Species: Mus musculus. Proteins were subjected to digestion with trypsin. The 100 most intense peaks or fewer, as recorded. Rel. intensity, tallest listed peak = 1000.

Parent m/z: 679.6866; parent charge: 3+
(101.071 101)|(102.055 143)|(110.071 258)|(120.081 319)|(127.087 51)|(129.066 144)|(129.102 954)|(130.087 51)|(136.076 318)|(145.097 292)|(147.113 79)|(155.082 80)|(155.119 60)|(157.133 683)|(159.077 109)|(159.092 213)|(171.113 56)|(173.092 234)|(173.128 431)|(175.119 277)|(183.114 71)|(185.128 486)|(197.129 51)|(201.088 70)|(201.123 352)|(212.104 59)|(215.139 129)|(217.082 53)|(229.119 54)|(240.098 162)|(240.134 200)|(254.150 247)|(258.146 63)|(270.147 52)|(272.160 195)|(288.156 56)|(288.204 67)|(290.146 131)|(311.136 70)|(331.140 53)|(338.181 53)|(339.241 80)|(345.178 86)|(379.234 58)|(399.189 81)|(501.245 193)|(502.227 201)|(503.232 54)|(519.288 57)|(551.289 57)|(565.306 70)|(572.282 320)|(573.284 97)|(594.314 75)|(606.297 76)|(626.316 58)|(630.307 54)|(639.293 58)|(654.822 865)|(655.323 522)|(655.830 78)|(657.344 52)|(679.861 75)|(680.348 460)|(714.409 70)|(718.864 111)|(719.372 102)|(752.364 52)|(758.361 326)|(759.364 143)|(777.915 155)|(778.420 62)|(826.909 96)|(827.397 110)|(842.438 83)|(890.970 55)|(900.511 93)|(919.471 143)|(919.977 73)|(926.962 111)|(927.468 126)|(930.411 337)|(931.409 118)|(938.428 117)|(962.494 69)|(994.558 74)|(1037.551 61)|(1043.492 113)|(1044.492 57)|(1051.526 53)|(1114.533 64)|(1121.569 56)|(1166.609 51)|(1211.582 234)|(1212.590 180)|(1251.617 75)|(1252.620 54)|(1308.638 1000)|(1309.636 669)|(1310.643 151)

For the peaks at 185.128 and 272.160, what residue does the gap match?
gap=87.032; residue=serine (S); residue mass=87.032

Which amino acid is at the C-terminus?
Arginine, symbol R.

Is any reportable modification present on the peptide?
Yes. Modification entry: carbamidomethylation on D12.

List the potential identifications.
- LASLSEKPPAID(+57.02)WAYYR - 0.90

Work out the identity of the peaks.
1308.638: y10
654.822: y10 2+
157.133: a2
1309.636: y10 iso1
655.323: y10 2+ iso1
185.128: b2
173.128: internal-SL-CO
201.123: internal-SL
930.411: y6
758.361: y5
572.282: y4
136.076: imm Y
175.119: y1
254.150: b3-H2O
1211.582: y9
159.092: imm W
240.134: internal-EK-H2O
272.160: b3
501.245: y3
1212.590: y9 iso1
1310.643: y10 iso2
759.364: y5 iso1
102.055: imm E
927.468: y15 2+ iso1
931.409: y6 iso1
1043.492: y7
926.962: y15 2+
718.864: y11 2+
159.077: internal-AS
573.284: y4 iso1
826.909: y13 2+
345.178: internal-SEK
655.830: y10 2+ iso2
606.297: y9 2+
994.558: b10
183.114: internal-SL-H2O
1114.533: y8
258.146: internal-EK
379.234: internal-PPAI
1044.492: y7 iso1
288.156: internal-SLS
338.181: y2
217.082: internal-SE
270.147: internal-SLS-H2O

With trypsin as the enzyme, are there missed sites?
It has none.

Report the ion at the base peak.
m/z 1308.638 represents y10, namely the last 10 residues (PPAIDWAYYR), charge 1+.

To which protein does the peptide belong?
ATP synthase peripheral stalk subunit d, mitochondrial (Atp5pd, Q9DCX2), residues 42 to 58.